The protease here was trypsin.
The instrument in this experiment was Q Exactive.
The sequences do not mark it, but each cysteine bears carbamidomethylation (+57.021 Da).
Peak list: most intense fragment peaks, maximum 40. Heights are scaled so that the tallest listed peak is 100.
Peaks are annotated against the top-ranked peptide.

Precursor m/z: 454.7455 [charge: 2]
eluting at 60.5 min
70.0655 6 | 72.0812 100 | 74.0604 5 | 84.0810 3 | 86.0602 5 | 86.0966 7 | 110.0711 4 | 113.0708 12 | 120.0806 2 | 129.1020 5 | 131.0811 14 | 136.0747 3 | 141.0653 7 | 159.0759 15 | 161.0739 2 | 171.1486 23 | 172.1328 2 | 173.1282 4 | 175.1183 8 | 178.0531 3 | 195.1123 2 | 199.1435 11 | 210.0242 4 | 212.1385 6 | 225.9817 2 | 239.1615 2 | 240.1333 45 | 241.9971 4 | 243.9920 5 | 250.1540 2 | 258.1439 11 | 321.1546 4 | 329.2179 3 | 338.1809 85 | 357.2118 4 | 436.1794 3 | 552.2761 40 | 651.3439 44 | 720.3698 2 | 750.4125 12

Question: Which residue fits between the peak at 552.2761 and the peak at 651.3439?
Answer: Here the gap is 99.0678, a match for valine (V) with its residue mass of 99.0684.

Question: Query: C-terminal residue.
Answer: Arginine, written R.

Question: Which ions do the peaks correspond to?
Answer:
| m/z | ion |
|---|---|
| 175.1183 | y1 +R |
| 338.1809 | y2 +Y |
| 552.2761 | y4 +VD |
| 651.3439 | y5 +V |
| 750.4125 | y6 +V |
| 159.0759 | b2 +GT |
| 258.1439 | b3 +V |
| 357.2118 | b4 +V |
| 321.1546 | y2-NH3 |
| 436.1794 | y3-NH3 |
| 141.0653 | b2-H2O |
| 240.1333 | b3-H2O |
| 131.0811 | a2 |
| 329.2179 | a4 |
| 171.1486 | internal VV-CO |
| 199.1435 | internal VV |
| 72.0812 | immonium V |
| 74.0604 | immonium T |
| 136.0747 | immonium Y |

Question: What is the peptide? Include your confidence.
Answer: GTVVVDYR
Probability: 0.99

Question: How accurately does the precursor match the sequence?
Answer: Against the calculated m/z of 454.7454, the error is +0.1 ppm.

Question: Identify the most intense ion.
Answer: Identity of m/z 72.0812: immonium V - the immonium ion of valine.

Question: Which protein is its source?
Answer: Clustered mitochondria protein homolog (CLUH, O75153, Homo sapiens), residues 471 to 478 (other genes whose proteins hold it: 1).